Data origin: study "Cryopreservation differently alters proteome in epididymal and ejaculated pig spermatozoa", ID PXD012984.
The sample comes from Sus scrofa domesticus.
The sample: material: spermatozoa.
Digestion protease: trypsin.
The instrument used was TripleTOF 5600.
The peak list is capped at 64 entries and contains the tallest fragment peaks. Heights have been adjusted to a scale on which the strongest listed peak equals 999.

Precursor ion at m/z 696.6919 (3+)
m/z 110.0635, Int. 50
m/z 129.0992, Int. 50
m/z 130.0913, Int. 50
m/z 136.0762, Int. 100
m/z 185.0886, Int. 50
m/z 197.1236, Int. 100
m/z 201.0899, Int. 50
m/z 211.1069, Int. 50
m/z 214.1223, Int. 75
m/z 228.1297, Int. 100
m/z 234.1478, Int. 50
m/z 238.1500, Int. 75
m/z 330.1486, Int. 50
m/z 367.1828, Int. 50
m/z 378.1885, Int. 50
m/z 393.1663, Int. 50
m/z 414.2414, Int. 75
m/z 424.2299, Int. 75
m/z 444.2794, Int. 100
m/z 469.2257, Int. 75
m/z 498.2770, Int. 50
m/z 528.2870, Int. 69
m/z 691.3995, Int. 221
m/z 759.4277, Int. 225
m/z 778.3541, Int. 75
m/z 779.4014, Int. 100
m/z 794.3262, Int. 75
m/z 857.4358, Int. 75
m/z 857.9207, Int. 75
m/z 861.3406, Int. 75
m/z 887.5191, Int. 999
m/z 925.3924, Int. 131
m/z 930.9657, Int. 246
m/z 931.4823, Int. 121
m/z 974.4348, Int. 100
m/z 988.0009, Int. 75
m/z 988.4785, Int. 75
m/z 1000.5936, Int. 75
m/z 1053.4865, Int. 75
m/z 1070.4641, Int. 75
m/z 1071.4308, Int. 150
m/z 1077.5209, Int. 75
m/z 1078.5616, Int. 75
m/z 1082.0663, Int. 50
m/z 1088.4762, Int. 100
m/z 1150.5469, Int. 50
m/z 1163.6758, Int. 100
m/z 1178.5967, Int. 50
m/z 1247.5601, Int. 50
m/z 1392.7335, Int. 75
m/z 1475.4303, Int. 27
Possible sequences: {"INFGTYDNYIPVSELSKK": "good"}
Modified residues: none | Chemical formula: C96H146N22O30 | Theoretical neutral mass: 2087.0575 Da | Matched intensity: 50% | Backbone bonds with an ion: 8 of 17 | Protein's organism: Sus scrofa | Neutral mass: 2087.054 Da | Order not fixed by the main ion series: G4-Y6, D7-N8, P11-V12, S13-K18
Marked peaks: 887.5191 (y8); 930.9657 (y16++); 691.3995 (y6); 1071.4308 (b9-NH3); 925.3924 (b8); 1088.4762 (b9); 136.0762 (imm Y); 1163.6758 (y10); 988.0009 (y17++); 794.3262 (b7-NH3); 857.4358 (y15++); 1000.5936 (y9); 1070.4641 (b9-H2O); 1392.7335 (y12); 211.1069 (b2-NH3)